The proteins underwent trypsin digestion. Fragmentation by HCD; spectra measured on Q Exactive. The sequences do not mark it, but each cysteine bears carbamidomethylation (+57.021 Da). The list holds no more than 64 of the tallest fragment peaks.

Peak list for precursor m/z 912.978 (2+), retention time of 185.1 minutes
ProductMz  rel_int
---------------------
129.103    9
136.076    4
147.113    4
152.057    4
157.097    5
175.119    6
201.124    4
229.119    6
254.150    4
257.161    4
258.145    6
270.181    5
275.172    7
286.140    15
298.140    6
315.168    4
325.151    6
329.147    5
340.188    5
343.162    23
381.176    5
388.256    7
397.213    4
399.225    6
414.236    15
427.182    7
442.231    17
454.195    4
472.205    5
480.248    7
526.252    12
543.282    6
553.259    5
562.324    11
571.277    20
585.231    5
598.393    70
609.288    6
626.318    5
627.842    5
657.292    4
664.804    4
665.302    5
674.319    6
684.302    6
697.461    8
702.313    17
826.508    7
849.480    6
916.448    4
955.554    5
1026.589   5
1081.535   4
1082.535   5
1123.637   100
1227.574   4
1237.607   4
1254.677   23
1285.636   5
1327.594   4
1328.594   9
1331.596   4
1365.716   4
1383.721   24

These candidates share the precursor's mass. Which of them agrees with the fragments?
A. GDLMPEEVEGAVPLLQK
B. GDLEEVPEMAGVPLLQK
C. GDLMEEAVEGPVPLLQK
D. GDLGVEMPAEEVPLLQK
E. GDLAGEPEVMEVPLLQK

Best fit: D

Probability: 0.99
Ions assigned: 129.103: y1-H2O, 147.113: y1, 157.097: GV internal, 201.124: DL-CO internal, 229.119: DL internal, 257.161: y2-H2O, 258.145: a3, 270.181: LGV internal, 275.172: y2, 286.140: b3, 298.140: PAE internal, 315.168: a4, 325.151: b4-H2O, 343.162: b4, 388.256: y3, 399.225: LGVE internal, 414.236: a5, 427.182: PAEE internal, 442.231: b5, 526.252: PAEEV internal, 543.282: a6, 553.259: b6-H2O, 562.324: y10 2+, 571.277: b6, 598.393: y5, 627.842: y11 2+, 674.319: a7, 684.302: b7-H2O, 697.461: y6, 702.313: b7, 826.508: y7, 955.554: y8, 1026.589: y9, 1123.637: y10, 1254.677: y11, 1365.716: y12-H2O, 1383.721: y12